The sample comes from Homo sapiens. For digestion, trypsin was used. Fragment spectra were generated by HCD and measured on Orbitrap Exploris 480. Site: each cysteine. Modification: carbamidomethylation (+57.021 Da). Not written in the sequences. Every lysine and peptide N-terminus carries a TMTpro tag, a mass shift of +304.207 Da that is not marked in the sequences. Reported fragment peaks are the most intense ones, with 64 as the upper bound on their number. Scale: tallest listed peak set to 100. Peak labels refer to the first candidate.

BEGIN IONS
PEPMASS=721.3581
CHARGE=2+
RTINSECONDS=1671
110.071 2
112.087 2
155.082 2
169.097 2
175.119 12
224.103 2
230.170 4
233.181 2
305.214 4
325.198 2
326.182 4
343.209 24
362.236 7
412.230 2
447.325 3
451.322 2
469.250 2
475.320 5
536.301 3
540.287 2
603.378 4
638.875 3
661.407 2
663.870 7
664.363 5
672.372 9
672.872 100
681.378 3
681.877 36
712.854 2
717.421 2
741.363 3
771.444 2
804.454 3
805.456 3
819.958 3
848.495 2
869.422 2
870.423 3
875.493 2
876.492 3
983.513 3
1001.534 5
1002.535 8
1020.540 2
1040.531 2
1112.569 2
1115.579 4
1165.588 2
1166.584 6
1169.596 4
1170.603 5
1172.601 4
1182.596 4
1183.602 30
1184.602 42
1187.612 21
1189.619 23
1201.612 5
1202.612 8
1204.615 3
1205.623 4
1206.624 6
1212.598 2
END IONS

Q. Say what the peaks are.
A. {"175.119": "y1", "343.209": "y3", "362.236": "b1", "475.320": "b2", "603.378": "b3", "717.421": "b5", "804.454": "b6", "875.493": "b7", "325.198": "y3-H2O", "326.182": "y3-NH3", "412.230": "y4-H3PO4", "469.250": "y5-H3PO4", "540.287": "y6-H3PO4", "741.363": "y9-H3PO4", "869.422": "y10-H3PO4", "1001.534": "b9-H3PO4", "447.325": "a2", "672.372": "precursor-H3PO4++", "112.087": "R-NH3 immonium", "305.214": "whole tag"}

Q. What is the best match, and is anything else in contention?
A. GLQGGSAGS[+79.9663]PAR (firm, 99%)